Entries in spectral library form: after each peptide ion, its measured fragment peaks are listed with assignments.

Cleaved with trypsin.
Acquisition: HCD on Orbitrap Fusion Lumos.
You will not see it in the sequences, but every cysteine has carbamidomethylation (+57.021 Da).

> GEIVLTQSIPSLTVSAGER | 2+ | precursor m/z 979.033
1016.538 : 100 y10, 1073.559 : 86, 1445.757 : 29 y14, 1216.652 : 22 y12
272.161 : 21 a3, 300.156 : 19 b3, 1273.677 : 18, 399.226 : 17 b4
381.214 : 17 b4-H2O, 1344.710 : 17 y13, 243.134 : 16 internal EI, 324.192 : 16 internal EIV-H2O
1558.846 : 15 y15, 215.139 : 14 internal LT, 1129.623 : 12 y11, 1502.796 : 12
1401.733 : 12, 342.204 : 12 internal EIV, 282.146 : 11 b3-H2O, 296.197 : 10
1186.637 : 10, 254.150 : 9, 412.221 : 9, 1657.899 : 8 y16
213.160 : 8 internal IV, 538.333 : 8, 159.077 : 8 a2, 175.119 : 7 y1
753.413 : 6, 719.369 : 5 y7, 519.253 : 5 y5, 230.114 : 5 internal TQ
299.136 : 5, 147.207 : 5, 437.275 : 5, 999.526 : 5
430.231 : 5 internal LTQS, 197.128 : 5 internal LT-H2O, 618.320 : 5 y6, 810.442 : 5 b8-H2O
How sure: confident